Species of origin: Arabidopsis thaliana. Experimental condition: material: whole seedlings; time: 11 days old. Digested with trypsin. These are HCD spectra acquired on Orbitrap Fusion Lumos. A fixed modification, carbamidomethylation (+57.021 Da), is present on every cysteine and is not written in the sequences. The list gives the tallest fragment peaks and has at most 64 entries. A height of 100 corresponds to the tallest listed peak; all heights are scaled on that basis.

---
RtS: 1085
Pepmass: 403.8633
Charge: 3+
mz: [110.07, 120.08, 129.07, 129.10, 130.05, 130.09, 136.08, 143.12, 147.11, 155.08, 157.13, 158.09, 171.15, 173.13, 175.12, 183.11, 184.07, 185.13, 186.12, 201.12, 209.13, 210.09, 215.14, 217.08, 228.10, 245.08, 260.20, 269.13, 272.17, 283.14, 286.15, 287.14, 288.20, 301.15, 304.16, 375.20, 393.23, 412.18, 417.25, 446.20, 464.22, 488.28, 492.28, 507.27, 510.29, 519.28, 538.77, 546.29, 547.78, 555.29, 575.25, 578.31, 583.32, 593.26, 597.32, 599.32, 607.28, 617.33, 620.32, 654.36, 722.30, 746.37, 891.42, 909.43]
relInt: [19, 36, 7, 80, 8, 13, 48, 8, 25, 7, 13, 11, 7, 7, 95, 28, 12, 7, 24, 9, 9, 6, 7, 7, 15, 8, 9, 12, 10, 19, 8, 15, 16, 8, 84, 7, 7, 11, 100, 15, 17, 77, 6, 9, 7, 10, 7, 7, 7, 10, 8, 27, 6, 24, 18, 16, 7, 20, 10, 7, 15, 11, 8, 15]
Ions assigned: 175.12 -> y1 +R | 304.16 -> y2 +E | 417.25 -> y3 +I | 209.13 -> y3^2 | 488.28 -> y4 +A | 617.33 -> y5 +E | 593.26 -> b5 | 722.30 -> b6 +E | 158.09 -> y1-NH3 | 286.15 -> y2-H2O | 287.14 -> y2-NH3 | 599.32 -> y5-H2O | 575.25 -> b5-H2O | 157.13 -> internal AI-CO | 185.13 -> internal AI | 464.22 -> internal TTFN | 120.08 -> imm(F)
Assignment: ETTFNEAIER
Certainty: secure
Mods: none
Chemical formula: C51H80N14O20
Calculated monoisotopic mass: 1208.5673 Da
Mass error: +0.6 ppm
Bonds covered: 5 of 9
Observed mass: 1208.568 Da